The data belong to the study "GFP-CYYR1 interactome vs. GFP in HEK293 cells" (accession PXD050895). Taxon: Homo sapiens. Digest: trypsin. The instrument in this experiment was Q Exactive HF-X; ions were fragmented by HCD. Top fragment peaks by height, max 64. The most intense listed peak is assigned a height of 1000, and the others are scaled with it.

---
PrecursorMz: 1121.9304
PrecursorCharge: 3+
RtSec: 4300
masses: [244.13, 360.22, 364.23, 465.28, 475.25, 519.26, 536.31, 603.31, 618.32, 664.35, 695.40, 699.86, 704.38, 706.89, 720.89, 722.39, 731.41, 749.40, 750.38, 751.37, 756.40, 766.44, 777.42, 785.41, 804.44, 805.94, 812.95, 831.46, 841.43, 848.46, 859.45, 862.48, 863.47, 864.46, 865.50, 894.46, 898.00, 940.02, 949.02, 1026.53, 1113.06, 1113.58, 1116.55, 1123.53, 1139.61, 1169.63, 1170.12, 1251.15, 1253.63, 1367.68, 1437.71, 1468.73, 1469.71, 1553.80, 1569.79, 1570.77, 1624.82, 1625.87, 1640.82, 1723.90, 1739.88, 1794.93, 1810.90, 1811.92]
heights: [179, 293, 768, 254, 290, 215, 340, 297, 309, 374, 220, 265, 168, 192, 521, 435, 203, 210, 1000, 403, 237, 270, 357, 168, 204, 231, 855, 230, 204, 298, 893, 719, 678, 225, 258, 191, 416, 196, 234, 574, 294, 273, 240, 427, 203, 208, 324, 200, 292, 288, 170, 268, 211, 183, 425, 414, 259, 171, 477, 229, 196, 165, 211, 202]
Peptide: ILHTAWHPKENIIAVATTNNLYIFQDKVN
Assignment confidence: high
Modifications: none | Molecular formula: C155H239N41O43 | Bonds covered: 22 of 28 | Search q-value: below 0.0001 | Protein match: Serine/threonine-protein phosphatase 2A 55 kDa regulatory subunit B alpha isoform (PPP2R2A, P63151) | Location: 419-447 | Taxon: Homo sapiens | Neutral mass: 3362.769 Da
Fragment annotation: [(244.13, "internal-DK"), (360.22, "y3"), (364.23, "b3"), (465.28, "b4"), (475.25, "y4"), (519.26, "internal-FQDK"), (536.31, "b5"), (603.31, "y5"), (618.32, "y10-H2O^2"), (664.35, "b11^2"), (695.40, "internal-PKENII"), (704.38, "b6-H2O"), (720.89, "b12^2"), (722.39, "b6"), (750.38, "y6"), (777.42, "b13^2"), (785.41, "y13^2"), (804.44, "b14-NH3^2"), (812.95, "b14^2"), (831.46, "a7"), (841.43, "b7-H2O"), (859.45, "b7"), (862.48, "b15^2"), (863.47, "y7"), (898.00, "b16^2"), (940.02, "b17-NH3^2"), (1026.53, "y8"), (1139.61, "y9"), (1169.63, "b21^2"), (1170.12, "b21^2 iso1"), (1251.15, "b22^2"), (1253.63, "y10"), (1367.68, "y11"), (1468.73, "y12"), (1569.79, "y13"), (1625.87, "y28^2"), (1640.82, "y14"), (1739.88, "y15"), (1810.90, "y16")]